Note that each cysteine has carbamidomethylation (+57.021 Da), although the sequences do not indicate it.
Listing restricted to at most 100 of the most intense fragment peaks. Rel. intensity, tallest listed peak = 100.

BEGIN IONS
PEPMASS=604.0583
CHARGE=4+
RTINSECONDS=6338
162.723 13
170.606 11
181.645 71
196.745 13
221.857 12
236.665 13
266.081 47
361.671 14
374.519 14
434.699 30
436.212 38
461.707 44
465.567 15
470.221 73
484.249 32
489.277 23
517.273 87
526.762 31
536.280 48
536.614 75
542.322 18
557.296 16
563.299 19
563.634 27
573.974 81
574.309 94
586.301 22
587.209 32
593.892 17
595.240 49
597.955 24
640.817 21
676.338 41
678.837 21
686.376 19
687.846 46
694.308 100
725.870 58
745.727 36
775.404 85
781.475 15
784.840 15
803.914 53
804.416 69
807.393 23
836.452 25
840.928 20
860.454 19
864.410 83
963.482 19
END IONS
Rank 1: HVFSGPNEAIDLAVVGIVDTLSC
Match confidence: 0.99
Alternative assignments: none
Modifications: only the fixed ones
Molecular formula: C106H169N27O35S
Explained intensity: 46%
Bonds covered: 11 of 22
From protein: Bacterial microcompartment shell vertex protein PduN (pduN, Q9XDN3)
Residues: 69-91
Organism: Salmonella typhimurium
Peak assignments: 266.081 (y2), 361.671 (b7-NH3^2), 434.699 (b8^2), 461.707 (b9-NH3^2), 470.221 (b9^2), 526.762 (b10^2), 595.240 (y5), 640.817 (b12^2), 676.338 (b13^2), 694.308 (y6), 725.870 (b14^2), 775.404 (b15^2), 803.914 (b16^2), 804.416 (b16^2 M+1), 807.393 (y7), 860.454 (b17^2), 864.410 (y8), 963.482 (y9)

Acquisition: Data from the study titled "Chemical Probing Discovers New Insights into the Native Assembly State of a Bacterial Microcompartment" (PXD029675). The sample was prepared from Salmonella enterica subsp. enterica serovar Typhimurium str. LT2. Recorded for this sample: strain: LT2; treatment: DSSO cross-linker. The proteins underwent trypsin digestion. The measurements used Orbitrap Fusion Lumos as the mass spectrometer and CID for fragmentation.